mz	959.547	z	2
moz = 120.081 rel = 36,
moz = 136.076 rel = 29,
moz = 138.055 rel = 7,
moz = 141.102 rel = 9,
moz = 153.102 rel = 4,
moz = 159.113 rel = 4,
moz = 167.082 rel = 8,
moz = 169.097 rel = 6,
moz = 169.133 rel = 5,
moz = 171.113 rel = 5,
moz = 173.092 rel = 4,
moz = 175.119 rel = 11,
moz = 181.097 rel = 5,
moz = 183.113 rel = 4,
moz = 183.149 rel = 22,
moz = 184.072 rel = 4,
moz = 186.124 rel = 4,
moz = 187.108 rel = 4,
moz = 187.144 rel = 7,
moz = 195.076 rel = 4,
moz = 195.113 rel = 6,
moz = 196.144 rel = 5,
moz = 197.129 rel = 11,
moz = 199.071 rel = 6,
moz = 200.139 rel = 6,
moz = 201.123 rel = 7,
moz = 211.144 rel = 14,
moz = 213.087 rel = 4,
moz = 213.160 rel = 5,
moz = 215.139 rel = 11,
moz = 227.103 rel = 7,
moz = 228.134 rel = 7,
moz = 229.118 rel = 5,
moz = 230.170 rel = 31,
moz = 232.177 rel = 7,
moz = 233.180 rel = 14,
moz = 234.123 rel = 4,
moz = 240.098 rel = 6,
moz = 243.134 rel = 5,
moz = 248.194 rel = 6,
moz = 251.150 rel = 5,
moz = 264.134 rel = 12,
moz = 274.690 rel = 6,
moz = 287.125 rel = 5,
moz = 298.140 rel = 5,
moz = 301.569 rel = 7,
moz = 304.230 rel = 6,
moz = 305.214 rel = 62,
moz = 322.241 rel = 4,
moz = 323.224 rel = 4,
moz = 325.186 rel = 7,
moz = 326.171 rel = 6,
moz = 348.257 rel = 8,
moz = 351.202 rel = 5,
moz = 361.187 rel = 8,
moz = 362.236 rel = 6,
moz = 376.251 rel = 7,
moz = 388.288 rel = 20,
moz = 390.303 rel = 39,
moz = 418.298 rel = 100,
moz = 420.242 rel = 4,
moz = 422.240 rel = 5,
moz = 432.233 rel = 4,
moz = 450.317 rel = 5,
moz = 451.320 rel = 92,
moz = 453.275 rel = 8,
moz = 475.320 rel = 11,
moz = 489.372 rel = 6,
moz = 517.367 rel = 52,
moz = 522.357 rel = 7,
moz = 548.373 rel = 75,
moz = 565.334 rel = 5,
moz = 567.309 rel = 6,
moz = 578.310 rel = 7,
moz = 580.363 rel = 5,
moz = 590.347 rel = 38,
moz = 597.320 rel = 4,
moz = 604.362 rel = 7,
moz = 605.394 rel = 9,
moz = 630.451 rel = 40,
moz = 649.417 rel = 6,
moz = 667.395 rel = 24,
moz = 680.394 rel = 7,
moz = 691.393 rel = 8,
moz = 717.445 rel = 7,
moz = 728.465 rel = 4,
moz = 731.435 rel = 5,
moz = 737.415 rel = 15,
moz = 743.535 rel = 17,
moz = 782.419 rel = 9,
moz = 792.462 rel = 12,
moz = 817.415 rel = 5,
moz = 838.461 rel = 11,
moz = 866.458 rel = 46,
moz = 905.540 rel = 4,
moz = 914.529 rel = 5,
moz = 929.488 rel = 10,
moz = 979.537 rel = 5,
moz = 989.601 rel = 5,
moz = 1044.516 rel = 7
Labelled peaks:
451.320	y1
580.363	y2
667.395	y3
782.419	y4
929.488	y5
1044.516	y6
418.298	b1
517.367	b2
630.451	b3
743.535	b4
989.601	b6
390.303	a1
489.372	a2
120.081	Imm-F
305.214	whole tag
Best candidate: (tmtpro)-IVLLMDFDSEK(tmtpro)
Match confidence: 0.99
Elemental formula: C75[13C]14H146N14[15N]4O25S
Matched intensity: 40%
Cleavages seen: 10 of 10
Order not fixed by the main ion series: none

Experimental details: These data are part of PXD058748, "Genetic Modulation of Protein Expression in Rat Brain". Origin (species): Rattus norvegicus. Proteolysis was carried out with trypsin. The mass spectrometer used was Orbitrap Fusion, with HCD as the fragmentation method.